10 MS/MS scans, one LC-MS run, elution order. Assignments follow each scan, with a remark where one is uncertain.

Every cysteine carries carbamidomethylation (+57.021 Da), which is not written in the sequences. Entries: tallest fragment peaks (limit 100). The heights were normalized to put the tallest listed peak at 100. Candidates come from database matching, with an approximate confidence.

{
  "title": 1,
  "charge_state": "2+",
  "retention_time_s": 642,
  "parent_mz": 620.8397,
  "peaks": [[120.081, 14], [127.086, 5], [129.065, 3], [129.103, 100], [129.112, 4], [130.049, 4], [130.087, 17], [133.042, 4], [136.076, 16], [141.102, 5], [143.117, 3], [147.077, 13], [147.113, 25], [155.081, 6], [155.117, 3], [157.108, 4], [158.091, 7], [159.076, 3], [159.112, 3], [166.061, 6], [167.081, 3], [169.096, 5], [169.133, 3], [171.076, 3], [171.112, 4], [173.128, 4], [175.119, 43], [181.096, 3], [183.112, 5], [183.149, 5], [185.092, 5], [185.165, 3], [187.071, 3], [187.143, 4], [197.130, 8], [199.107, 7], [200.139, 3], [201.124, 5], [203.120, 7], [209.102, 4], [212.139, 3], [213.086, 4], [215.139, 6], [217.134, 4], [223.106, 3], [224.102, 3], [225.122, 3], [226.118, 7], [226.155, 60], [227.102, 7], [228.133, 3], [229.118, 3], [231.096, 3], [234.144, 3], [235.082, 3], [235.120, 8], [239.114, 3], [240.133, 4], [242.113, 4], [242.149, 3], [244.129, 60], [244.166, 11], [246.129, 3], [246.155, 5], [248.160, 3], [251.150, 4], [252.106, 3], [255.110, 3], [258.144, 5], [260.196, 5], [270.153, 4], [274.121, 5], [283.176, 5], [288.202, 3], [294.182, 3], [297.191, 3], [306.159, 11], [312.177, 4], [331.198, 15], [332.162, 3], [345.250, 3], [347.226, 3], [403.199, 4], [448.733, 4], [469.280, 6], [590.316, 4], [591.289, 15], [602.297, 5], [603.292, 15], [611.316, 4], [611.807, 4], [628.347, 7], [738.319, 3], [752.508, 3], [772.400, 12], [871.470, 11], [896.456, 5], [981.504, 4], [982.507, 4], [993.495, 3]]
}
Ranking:
1) SGPKPFSAPKPQ: very weak, 30%
2) something else: moderate, 70%
Matched peaks: 120.081: imm(F), 129.065: y1-18, 130.049: y1-17, 147.077: y1, 224.102: b3-18, 226.118: y2-18, 227.102: y2-17, 242.113: b3, 244.129: y2, 469.280: y4, 772.400: b8, 871.470: y8

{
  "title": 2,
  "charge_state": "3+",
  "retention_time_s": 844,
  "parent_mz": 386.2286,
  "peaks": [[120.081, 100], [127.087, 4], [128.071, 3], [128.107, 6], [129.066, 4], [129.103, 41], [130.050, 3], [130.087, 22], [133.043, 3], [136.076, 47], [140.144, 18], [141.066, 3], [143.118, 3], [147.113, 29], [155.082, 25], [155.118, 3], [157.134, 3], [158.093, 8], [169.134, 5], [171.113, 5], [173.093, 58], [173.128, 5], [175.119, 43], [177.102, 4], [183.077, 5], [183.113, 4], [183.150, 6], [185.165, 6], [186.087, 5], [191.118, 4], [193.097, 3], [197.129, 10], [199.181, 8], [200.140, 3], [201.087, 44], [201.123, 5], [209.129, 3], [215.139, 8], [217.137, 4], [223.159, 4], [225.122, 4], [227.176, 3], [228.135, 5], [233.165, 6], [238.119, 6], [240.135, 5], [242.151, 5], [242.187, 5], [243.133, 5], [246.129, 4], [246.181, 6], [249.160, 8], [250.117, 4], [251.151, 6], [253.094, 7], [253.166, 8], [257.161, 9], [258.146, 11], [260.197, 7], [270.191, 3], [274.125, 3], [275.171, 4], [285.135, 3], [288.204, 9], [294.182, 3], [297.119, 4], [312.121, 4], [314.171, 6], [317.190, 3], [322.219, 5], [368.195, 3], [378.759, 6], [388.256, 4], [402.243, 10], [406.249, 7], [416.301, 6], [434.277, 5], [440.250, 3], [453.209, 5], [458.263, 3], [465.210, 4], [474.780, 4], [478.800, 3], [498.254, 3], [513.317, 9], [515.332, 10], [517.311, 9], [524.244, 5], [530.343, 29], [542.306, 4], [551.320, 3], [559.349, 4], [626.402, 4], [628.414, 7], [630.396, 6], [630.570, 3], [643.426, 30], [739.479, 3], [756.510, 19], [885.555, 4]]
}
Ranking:
1) AEAELLNLRK: strong, 95%
Matched peaks: 129.103: y1-18, 130.087: y1-17, 147.113: y1, 173.093: a2, 183.077: b2-18, 200.140: y3-17(2+), 201.087: b2, 257.161: y4-17(2+), 314.171: AEL internal, 322.219: y5(2+), 378.759: y6(2+), 416.301: y3, 434.277: y7-18(2+), 478.800: y8(2+), 513.317: y4-17, 530.343: y4, 626.402: y5-17, 643.426: y5, 739.479: y6-17, 756.510: y6, 885.555: y7

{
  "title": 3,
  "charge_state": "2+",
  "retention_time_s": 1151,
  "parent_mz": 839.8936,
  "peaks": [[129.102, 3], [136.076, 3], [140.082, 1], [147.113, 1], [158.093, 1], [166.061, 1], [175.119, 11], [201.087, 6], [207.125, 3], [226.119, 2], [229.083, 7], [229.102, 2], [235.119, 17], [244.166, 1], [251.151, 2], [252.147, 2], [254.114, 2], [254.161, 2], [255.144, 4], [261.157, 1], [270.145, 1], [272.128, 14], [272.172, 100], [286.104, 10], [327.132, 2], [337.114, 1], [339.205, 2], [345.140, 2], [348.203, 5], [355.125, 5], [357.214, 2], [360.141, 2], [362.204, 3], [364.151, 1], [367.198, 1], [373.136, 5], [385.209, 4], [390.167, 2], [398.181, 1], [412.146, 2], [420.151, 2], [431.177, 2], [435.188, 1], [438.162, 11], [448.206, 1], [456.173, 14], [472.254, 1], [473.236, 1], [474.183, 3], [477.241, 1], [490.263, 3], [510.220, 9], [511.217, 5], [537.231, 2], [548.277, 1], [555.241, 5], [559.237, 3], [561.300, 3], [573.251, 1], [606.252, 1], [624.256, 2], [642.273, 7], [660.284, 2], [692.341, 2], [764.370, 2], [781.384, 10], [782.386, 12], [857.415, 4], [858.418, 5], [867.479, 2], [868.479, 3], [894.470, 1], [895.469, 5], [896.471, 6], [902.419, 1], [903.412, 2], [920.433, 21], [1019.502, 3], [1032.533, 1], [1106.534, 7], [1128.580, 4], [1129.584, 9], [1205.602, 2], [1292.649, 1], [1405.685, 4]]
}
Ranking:
1) (+26)-SDGSTVSVPMMAQTNK: strong, 90%
Matched peaks: 129.102: y1-18, 147.113: y1, 201.087: a2, 229.083: b2, 261.157: y2, 286.104: b3, 345.140: a4, 355.125: b4-18, 360.141: PMM internal, 362.204: y3, 373.136: b4, 431.177: PMMA internal, 456.173: b5-18, 472.254: y4-18, 473.236: y4-17, 474.183: b5, 490.263: y4, 555.241: b6-18, 559.237: PMMAQ internal, 561.300: y5, 573.251: b6, 642.273: b7-18, 660.284: b7, 692.341: y6, 902.419: y8-18, 903.412: y8-17, 920.433: y8, 1019.502: y9, 1106.534: y10, 1205.602: y11

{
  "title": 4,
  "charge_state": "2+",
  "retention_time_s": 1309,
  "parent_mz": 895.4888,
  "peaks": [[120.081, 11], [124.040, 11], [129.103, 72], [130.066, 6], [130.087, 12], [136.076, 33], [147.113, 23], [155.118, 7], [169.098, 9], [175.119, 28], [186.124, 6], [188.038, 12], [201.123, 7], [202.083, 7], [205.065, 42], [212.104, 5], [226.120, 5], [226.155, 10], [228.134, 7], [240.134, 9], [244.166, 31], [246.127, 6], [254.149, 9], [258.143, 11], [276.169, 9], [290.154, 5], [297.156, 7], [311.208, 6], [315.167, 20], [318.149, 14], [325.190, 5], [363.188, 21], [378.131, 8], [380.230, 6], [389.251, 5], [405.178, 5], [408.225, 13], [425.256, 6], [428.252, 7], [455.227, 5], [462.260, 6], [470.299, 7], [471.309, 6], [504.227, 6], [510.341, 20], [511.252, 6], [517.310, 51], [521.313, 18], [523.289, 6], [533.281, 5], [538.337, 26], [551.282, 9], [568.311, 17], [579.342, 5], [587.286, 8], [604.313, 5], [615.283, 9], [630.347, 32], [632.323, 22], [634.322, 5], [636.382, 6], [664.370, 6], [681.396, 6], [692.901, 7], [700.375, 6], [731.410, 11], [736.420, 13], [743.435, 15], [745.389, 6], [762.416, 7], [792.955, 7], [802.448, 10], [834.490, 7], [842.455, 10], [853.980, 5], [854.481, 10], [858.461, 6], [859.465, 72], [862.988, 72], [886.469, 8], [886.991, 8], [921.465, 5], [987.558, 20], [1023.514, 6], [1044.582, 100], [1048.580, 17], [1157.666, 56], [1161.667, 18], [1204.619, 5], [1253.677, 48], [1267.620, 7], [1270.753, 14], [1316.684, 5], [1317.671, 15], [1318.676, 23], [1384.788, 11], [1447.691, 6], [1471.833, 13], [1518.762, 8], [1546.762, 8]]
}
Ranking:
1) GM(ox)ISNLLGKGAVDQLTR selected as M+1: very strong, 99%
Matched peaks: 175.119: y1, 205.065: b2, 228.134: GAV internal, 254.149: b3-64, 276.169: y2, 290.154: a3, 297.156: ISN-18 internal, 315.167: ISN internal, 318.149: b3, 389.251: y3, 405.178: b4, 428.252: ISNL internal, 455.227: b5-64, 517.310: y4, 568.311: b6-64, 579.342: y11(2+), 615.283: b6-17, 681.396: b7-64, 692.901: y13(2+), 731.410: y6, 736.420: y14(2+), 745.389: b7, 792.955: y15(2+), 802.448: y7, 859.465: y8, 862.988: p-64(2+), 886.469: p-17(2+), 987.558: y9, 1044.582: y10, 1157.666: y11, 1270.753: y12, 1384.788: y13, 1471.833: y14

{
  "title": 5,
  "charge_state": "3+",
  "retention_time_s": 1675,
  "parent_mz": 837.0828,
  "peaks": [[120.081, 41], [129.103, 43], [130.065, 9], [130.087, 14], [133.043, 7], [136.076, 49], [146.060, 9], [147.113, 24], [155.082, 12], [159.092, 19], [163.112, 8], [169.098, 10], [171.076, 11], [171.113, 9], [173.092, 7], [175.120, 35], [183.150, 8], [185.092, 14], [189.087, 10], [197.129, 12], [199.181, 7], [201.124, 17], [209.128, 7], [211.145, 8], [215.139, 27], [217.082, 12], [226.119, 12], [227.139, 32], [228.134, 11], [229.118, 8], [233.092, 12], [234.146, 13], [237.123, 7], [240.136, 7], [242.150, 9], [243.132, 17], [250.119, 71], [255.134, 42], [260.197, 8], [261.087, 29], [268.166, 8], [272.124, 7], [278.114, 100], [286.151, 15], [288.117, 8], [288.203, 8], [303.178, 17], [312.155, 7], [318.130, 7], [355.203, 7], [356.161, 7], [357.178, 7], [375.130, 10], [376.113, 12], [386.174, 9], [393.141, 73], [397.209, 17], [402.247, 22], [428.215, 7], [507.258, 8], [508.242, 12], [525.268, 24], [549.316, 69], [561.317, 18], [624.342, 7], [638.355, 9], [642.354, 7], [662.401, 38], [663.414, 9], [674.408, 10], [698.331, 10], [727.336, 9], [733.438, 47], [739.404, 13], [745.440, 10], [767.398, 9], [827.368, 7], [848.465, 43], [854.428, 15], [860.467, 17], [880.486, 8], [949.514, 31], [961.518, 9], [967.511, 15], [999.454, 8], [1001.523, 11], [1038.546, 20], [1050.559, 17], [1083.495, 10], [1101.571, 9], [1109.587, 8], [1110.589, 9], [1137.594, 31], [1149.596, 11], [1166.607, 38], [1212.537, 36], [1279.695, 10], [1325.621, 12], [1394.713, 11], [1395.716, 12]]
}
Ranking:
1) DRIHCVAYVLDIN(deam)SIDNLYSK: very weak, 25%
2) DRIHCVAYVLDINSIDNLYSK selected as M+1: very weak, 5%
3) something else: moderate, 70%
Matched peaks, assuming the first: 129.103: y1-18, 130.087: y1-17, 133.043: imm(C(cam)), 136.076: imm(Y), 147.113: y1, 234.146: y2, 397.209: y3, 508.242: b8(2+), 624.342: y5, 1149.596: y10-18, 1325.621: b11-17, 1395.716: y12

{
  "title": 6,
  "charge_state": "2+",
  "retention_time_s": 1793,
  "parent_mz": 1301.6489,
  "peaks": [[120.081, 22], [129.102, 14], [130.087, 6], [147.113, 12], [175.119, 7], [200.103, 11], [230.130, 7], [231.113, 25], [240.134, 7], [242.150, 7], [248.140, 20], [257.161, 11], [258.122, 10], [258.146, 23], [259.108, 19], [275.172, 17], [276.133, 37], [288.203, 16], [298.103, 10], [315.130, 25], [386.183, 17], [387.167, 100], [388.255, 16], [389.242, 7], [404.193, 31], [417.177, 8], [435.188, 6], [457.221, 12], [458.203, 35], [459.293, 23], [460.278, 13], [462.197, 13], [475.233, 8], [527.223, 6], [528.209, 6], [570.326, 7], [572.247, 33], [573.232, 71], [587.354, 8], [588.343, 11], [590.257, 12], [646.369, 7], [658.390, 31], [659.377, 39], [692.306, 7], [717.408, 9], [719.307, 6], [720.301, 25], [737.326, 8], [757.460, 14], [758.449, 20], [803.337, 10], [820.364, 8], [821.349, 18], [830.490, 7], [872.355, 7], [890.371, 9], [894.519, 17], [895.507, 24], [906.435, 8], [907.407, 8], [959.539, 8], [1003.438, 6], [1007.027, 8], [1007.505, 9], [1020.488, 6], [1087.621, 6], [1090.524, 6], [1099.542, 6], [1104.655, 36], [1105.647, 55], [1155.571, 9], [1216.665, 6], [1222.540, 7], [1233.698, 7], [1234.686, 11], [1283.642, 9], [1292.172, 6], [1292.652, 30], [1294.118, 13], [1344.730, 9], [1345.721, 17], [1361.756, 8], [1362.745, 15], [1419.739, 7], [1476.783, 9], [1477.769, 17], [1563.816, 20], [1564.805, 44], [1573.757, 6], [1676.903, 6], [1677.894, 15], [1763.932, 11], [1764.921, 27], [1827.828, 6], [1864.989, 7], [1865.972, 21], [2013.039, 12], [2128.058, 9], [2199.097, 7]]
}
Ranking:
1) QFQADFTSLSDQEPLHVAQ(deam)ALQK: moderate, 80%
2) QFQADFTSLSDQ(deam)EPLHVAQALQK: very weak, 5%
3) something else: very weak, 15%
Matched peaks, assuming the first: 120.081: imm(F), 129.102: y1-18, 130.087: y1-17, 147.113: y1, 200.103: QA internal, 242.150: LQ internal, 248.140: a2, 257.161: y2-18, 258.122: b2-18, 258.146: y2-17, 259.108: b2-17, 275.172: y2, 276.133: b2, 315.130: QAD internal, 386.183: b3-18, 387.167: b3-17, 388.255: y3, 404.193: b3, 435.188: ADFT internal, 457.221: b4-18, 458.203: b4-17, 459.293: y4, 462.197: FQAD internal, 475.233: b4, 572.247: b5-18, 573.232: b5-17, 588.343: y5, 590.257: b5, 659.377: y6, 719.307: b6-18, 720.301: b6-17, 737.326: b6, 758.449: y7, 820.364: b7-18, 821.349: b7-17, 895.507: y8, 907.407: b8-18, 1007.027: y18(2+), 1020.488: b9-18, 1105.647: y10, 1155.571: b21-18(2+), 1216.665: y11-18, 1222.540: b11-18, 1234.686: y11, 1292.652: p-18(2+), 1344.730: y12-18, 1345.721: y12-17, 1362.745: y12, 1477.769: y13, 1564.805: y14, 1677.894: y15, 1764.921: y16, 1827.828: b16-17, 1865.972: y17, 2013.039: y18, 2128.058: y19, 2199.097: y20

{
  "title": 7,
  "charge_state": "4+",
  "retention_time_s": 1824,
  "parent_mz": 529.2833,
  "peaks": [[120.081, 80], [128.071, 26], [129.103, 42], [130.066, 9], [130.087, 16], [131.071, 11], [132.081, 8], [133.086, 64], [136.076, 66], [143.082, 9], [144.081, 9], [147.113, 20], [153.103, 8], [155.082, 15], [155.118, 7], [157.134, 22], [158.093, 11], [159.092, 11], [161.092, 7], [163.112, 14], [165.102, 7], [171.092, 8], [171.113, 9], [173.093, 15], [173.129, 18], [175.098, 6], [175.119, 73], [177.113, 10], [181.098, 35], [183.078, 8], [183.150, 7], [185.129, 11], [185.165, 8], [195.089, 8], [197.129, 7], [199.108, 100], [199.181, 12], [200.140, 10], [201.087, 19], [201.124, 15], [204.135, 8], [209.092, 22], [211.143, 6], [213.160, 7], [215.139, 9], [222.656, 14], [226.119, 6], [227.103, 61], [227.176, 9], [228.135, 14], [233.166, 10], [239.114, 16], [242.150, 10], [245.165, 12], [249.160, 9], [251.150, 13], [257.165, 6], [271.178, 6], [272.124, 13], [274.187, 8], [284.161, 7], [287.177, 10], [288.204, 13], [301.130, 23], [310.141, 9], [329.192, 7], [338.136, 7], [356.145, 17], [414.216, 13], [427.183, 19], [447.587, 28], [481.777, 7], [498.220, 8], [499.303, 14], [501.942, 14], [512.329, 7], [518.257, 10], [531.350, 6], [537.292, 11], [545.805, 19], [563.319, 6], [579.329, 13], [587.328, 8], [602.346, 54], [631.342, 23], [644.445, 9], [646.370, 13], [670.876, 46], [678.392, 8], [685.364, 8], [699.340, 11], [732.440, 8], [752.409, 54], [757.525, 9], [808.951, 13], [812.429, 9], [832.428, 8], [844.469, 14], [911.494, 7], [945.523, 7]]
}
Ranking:
1) (+26)-EAEAAIYHLQLFEELRR: strong, 85%
2) something else: very weak, 15%
Matched peaks: 120.081: imm(F), 128.071: a1, 136.076: imm(Y), 143.082: AA internal, 157.134: AI-28 internal, 158.093: y1-17, 173.093: AE-28 internal, 175.119: y1, 183.078: AE-18 internal, 185.129: AI internal, 199.108: a2, 201.087: AE internal, 209.092: b2-18, 222.656: y3(2+), 227.103: b2, 242.150: LQ internal, 251.150: HL internal, 272.124: AEA internal, 287.177: y4(2+), 301.130: YH internal, 338.136: b3-18, 356.145: b3, 414.216: IYH internal, 427.183: b4, 447.587: y10(3+), 481.777: y7(2+), 498.220: b5, 501.942: y11(3+), 537.292: y8-17(2+), 545.805: y8(2+), 563.319: y13(3+), 602.346: y9(2+), 670.876: y10(2+), 685.364: y5-17, 752.409: y11(2+), 808.951: y12(2+), 832.428: y6-17, 844.469: y13(2+), 945.523: y7-17

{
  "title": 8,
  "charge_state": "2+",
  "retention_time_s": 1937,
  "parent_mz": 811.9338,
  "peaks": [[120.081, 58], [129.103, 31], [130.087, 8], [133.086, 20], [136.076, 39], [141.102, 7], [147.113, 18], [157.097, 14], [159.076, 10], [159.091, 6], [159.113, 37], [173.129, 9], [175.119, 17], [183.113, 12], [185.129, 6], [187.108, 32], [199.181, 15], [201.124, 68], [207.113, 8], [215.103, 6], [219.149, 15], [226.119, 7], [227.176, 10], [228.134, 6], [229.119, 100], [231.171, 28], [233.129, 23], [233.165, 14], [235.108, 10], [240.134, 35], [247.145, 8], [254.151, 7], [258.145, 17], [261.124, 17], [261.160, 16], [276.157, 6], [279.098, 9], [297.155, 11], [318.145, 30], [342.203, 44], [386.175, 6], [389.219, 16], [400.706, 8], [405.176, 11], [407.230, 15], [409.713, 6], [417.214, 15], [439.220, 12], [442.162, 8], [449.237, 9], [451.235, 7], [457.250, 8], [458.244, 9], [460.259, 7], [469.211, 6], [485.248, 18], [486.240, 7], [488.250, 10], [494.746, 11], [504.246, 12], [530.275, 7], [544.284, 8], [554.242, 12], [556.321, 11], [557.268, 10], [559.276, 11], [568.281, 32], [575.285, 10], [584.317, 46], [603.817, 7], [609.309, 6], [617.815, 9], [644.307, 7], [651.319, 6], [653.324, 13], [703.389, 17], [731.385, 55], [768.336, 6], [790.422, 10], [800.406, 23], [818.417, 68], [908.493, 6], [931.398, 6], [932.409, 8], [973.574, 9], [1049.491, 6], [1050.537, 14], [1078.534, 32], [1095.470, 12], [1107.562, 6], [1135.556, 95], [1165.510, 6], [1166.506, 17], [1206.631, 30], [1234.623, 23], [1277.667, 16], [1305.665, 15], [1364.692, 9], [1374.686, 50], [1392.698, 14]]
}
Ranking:
1) DRNVVFSPYGVASVL: very strong, 99%
Matched peaks: 120.081: imm(F), 136.076: imm(Y), 228.134: GVA internal, 231.171: y2, 240.134: VAS-18 internal, 258.145: VAS internal, 318.145: PYG internal, 386.175: b3, 400.706: b7-18(2+), 405.176: SPYG internal, 409.713: b7(2+), 417.214: PYGV internal, 449.237: b8-18(2+), 457.250: a4, 458.244: b8(2+), 460.259: NVVF internal, 485.248: b4, 488.250: PYGVA internal, 556.321: a5, 559.276: b10-18(2+), 568.281: b10(2+), 575.285: PYGVAS internal, 584.317: b5, 617.815: b11(2+), 703.389: a6, 731.385: b6, 790.422: a7, 800.406: b7-18, 818.417: b7, 1050.537: a9, 1078.534: b9, 1107.562: a10, 1135.556: b10, 1206.631: a11, 1234.623: b11, 1277.667: a12, 1305.665: b12, 1364.692: a13, 1374.686: b13-18, 1392.698: b13

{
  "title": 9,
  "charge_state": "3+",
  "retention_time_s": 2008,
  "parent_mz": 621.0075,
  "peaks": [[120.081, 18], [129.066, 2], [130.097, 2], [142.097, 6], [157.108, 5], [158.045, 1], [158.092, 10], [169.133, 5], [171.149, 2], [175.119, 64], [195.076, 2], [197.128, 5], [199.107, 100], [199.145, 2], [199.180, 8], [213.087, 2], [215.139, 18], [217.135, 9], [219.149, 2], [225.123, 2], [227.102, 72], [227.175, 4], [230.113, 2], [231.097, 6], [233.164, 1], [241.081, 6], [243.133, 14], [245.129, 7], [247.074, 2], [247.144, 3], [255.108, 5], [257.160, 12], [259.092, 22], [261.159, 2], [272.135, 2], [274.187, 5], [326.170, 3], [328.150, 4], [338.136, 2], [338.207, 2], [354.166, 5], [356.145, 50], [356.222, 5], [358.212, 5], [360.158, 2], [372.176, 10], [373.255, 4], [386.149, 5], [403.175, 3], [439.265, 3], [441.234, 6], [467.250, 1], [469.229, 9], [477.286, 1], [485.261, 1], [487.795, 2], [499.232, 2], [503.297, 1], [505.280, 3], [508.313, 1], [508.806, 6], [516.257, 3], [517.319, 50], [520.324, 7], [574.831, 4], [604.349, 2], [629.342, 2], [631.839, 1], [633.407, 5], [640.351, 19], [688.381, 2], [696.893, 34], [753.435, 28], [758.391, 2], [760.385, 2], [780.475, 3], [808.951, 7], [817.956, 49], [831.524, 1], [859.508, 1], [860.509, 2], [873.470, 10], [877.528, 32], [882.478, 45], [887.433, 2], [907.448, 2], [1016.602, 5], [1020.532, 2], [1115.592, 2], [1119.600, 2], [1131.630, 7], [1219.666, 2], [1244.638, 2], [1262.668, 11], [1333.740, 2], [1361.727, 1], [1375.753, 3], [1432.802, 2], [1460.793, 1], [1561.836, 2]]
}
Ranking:
1) PEEIIMDRPFLFVVR: very strong, 99%
Matched peaks: 120.081: imm(F), 157.108: y1-18, 158.092: y1-17, 171.149: VV-28 internal, 175.119: y1, 199.107: a2, 199.145: VV internal, 199.180: II-28 internal, 215.139: EI-28 internal, 217.135: IM-28 internal, 219.149: FV-28 internal, 225.123: EI-18 internal, 227.102: b2, 227.175: II internal, 231.097: EE-28 internal, 233.164: FL-28 internal, 241.081: EE-18 internal, 243.133: EI internal, 245.129: IM internal, 247.074: MD internal, 247.144: FV internal, 257.160: y2-17, 259.092: EE internal, 261.159: FL internal, 272.135: DR internal, 274.187: y2, 328.150: a3, 338.136: b3-18, 354.166: EEI-18 internal, 356.145: b3, 358.212: IIM internal, 360.158: IMD internal, 372.176: EEI internal, 373.255: y3, 403.175: MDR internal, 439.265: y7(2+), 441.234: a4, 469.229: b4, 485.261: EEII internal, 503.297: y4-17, 505.280: PFLF internal, 508.806: y8-17(2+), 516.257: IMDR internal, 517.319: y8(2+), 520.324: y4, 574.831: y9(2+), 604.349: PFLFV internal, 631.839: y10-17(2+), 633.407: y5, 640.351: y10(2+), 688.381: y11-17(2+), 696.893: y11(2+), 753.435: y12(2+), 780.475: y6, 808.951: y13-18(2+), 817.956: y13(2+), 860.509: y7-17, 873.470: y14-18(2+), 877.528: y7, 882.478: y14(2+), 1016.602: y8-17, 1131.630: y9-17, 1262.668: y10-17, 1375.753: y11-17

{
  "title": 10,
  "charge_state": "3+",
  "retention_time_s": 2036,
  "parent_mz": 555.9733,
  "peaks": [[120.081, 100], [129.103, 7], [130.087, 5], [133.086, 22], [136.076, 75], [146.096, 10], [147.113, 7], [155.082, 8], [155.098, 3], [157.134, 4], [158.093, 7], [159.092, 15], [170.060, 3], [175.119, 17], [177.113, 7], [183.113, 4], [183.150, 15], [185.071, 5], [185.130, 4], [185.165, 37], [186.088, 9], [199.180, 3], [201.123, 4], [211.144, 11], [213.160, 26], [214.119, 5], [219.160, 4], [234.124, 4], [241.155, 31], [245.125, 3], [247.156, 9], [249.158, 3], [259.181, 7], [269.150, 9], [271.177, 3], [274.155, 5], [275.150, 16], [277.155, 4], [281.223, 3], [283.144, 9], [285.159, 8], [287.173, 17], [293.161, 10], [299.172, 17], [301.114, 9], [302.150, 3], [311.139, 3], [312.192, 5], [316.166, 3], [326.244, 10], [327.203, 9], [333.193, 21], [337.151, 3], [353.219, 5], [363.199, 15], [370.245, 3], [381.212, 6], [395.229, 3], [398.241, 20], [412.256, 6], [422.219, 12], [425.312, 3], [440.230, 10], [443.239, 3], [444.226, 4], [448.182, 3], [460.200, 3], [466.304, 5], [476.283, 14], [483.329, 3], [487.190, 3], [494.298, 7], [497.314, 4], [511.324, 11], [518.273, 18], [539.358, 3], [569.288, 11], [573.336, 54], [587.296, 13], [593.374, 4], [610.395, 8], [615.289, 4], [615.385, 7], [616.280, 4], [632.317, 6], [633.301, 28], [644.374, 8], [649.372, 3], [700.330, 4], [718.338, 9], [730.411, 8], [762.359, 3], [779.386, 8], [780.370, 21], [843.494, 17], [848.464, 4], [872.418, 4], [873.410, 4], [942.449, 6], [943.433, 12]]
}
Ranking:
1) LVLVNALYFN(deam)GQWK: very strong, 98%
Matched peaks: 120.081: imm(F), 129.103: y1-18, 130.087: y1-17, 136.076: imm(Y), 147.113: y1, 159.092: imm(W), 185.165: a2, 213.160: b2, 285.159: VNA internal, 299.172: NAL internal, 301.114: N(deam)GQ internal, 316.166: y2-17, 326.244: b3, 327.203: LVN internal, 333.193: y2, 398.241: LVNA internal, 425.312: b4, 443.239: y3-18, 444.226: y3-17, 448.182: FN(deam)GQ internal, 518.273: y4, 539.358: b5, 610.395: b6, 616.280: y5-17, 633.301: y5, 780.370: y6, 943.433: y7

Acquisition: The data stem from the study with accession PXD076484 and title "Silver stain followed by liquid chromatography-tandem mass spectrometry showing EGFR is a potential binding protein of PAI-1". The sample originates from Homo sapiens. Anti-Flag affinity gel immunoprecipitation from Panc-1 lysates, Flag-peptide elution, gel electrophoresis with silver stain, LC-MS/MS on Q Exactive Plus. Conditions of this sample: strain: Panc-1; material: pancreatic ductal adenocarcinoma cells; treatment: pull-down with bait Flag-PAI-1; extract: anti-Flag immunoprecipitate. Digestion protease: trypsin. Note that the data were acquired on Q Exactive Plus with HCD fragmentation.